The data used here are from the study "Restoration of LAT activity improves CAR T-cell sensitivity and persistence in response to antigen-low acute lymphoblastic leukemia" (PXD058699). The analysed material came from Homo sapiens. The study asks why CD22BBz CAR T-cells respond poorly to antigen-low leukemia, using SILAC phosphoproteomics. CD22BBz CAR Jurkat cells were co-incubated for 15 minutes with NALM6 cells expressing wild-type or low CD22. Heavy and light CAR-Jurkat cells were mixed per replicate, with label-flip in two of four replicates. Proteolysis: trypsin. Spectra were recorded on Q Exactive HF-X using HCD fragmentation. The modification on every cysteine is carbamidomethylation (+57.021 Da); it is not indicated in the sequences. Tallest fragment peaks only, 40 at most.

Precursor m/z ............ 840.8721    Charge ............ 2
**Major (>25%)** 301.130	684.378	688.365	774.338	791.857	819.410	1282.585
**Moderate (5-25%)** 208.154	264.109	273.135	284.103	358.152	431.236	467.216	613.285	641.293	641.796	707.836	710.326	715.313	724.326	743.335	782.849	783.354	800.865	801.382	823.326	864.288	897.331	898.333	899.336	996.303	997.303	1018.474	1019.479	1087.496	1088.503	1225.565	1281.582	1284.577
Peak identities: 819.410 -> y_9, 801.382 -> y_9-H2O, 707.836 -> y_15-H3PO4++
Putative IDs:
1. APS(+79.97)PTAEQPPGGGDSAR(+6.02): very low, 35%
2. APSPT(+79.97)AEQPPGGGDSAR(+6.02): very low, 20%
Same sequence; the site is what is uncertain.